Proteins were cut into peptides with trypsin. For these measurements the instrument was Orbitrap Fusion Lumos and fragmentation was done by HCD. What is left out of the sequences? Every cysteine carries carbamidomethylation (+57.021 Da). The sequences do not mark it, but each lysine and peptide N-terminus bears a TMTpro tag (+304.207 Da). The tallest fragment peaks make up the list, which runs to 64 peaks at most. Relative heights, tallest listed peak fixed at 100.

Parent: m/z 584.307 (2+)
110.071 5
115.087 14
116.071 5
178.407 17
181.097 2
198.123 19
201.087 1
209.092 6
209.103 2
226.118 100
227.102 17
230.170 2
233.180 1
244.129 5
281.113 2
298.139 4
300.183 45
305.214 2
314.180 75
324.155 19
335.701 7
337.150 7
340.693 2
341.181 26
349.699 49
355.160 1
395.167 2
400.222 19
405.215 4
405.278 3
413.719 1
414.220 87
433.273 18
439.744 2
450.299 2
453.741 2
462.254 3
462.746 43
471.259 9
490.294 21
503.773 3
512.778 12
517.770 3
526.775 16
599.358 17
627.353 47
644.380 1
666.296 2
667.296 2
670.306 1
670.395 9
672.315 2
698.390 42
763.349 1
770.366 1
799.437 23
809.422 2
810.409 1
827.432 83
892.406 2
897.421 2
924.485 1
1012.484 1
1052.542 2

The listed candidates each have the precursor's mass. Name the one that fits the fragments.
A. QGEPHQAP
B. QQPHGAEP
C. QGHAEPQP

C; QGHAEPQP. Matches (b and y ions) = 5 for A, 5 for B and 14 for C.

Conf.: 99%
Annotated peaks: y2-18 (226.118), b5(2+) (414.220), b5 (827.432), b4(2+) (349.699), b3 (627.353), b6(2+) (462.746), b4 (698.390), y3 (341.181), a5 (799.437), b2 (490.294), y3-17 (324.155), b1 (433.273), a3 (599.358), y2-17 (227.102), b7(2+) (526.775), a4 (670.395), int EPQ-18 (337.150), imm(H) (110.071), y2 (244.129), y1 (116.071), int AEP (298.139), b5-18(2+) (405.215), b7-18(2+) (517.770), a1 (405.278), int GHAE (395.167), b7 (1052.542), int HA (209.103), b6-18(2+) (453.741), b5-18 (809.422), intact tag (305.214), b4-18(2+) (340.693), b5-17 (810.409), int EPQ (355.160), b6 (924.485), int AE (201.087)